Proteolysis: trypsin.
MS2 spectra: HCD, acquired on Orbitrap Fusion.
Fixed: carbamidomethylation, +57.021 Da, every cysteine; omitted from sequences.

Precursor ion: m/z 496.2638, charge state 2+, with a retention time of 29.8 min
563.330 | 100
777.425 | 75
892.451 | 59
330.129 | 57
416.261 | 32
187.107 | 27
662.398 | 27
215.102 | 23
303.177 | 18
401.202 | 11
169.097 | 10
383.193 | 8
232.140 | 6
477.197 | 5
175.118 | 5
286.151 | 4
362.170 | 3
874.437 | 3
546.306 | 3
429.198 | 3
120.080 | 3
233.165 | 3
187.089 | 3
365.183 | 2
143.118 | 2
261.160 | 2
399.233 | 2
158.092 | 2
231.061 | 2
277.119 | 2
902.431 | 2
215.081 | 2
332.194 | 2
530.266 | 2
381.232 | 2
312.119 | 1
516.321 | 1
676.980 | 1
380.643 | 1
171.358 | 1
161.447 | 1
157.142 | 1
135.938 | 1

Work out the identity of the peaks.
imm F 120.080 | y1-NH3 158.092 | y1 175.118 | a2 187.107 | b2 215.102 | DD internal 231.061 | y2 232.140 | FL-CO internal 233.165 | FL internal 261.160 | y3-NH3 286.151 | y3 303.177 | b3-H2O 312.119 | b3 330.129 | FLA internal 332.194 | DVF internal 362.170 | y4-NH3 399.233 | a4 401.202 | y4 416.261 | b4 429.198 | DDVF internal 477.197 | y5-NH3 546.306 | y5 563.330 | y6 662.398 | y7 777.425 | y8-H2O 874.437 | y8 892.451

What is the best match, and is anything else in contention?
{"VDDVFLAGR": "99%"}